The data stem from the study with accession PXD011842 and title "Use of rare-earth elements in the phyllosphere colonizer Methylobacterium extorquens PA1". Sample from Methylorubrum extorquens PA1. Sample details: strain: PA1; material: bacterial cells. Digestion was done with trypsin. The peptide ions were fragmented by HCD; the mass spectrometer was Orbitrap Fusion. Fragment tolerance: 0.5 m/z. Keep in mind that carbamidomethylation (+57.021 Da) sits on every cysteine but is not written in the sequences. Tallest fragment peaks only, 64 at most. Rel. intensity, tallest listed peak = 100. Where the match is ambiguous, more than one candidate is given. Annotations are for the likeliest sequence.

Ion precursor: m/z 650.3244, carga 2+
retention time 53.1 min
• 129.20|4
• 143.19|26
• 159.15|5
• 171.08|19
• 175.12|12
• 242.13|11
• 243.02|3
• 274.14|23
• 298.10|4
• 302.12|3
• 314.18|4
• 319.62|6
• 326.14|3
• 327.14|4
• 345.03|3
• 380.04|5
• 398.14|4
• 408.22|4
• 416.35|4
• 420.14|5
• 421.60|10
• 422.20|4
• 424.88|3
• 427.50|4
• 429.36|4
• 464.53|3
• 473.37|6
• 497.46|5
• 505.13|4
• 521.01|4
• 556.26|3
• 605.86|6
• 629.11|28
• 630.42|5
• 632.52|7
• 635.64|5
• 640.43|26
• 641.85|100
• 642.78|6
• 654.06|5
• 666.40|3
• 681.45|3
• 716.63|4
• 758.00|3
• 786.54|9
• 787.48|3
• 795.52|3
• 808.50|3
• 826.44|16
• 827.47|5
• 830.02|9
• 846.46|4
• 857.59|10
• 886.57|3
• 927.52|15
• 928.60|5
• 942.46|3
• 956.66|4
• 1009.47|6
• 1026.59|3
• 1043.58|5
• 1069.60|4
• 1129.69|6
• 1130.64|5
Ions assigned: [(129.20, "y1-H2O"), (143.19, "a2"), (159.15, "immonium W"), (171.08, "b2"), (242.13, "b3"), (640.43, "y6"), (808.50, "y7-H2O"), (826.44, "y7"), (827.47, "y7 isotope"), (927.52, "y8"), (928.60, "y8 isotope"), (1129.69, "y10"), (1130.64, "y10 isotope")]
Peptide candidates:
- AVAMTWGYTATK (prob. 0.99)
Molecular formula: C59H90N14O17S; Matched intensity: 28%; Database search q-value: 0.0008